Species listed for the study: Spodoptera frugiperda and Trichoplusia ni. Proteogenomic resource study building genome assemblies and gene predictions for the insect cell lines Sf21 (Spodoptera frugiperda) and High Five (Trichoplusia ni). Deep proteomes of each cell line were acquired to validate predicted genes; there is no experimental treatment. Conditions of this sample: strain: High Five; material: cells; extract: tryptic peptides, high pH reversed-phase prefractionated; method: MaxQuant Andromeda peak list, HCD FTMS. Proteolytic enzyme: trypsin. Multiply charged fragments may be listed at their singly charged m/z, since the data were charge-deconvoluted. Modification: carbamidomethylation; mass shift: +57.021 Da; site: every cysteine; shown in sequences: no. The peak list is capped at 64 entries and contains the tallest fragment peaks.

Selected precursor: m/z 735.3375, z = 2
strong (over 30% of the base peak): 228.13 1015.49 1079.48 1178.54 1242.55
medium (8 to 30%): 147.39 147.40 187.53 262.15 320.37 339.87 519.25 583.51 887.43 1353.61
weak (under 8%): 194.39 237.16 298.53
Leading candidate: VQYGAGIM(+15.99)DQESR (90%)
Molecular formula: C60H96N18O23S; Calculated mass: 1468.6616 Da; Bonds covered: 4 of 12; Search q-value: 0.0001; Source protein: Purple acid phosphatase (LOC113495569, A0A7E5VP75); Position in protein: 62-74; Species: Trichoplusia ni; Observed mass: 1468.660 Da
Explained peaks:
- 228.13: b2
- 262.15: y2
- 519.25: b5
- 887.43: y8-CH4SO
- 1015.49: b10-CH4SO
- 1079.48: b10
- 1178.54: y11-CH4SO
- 1242.55: y11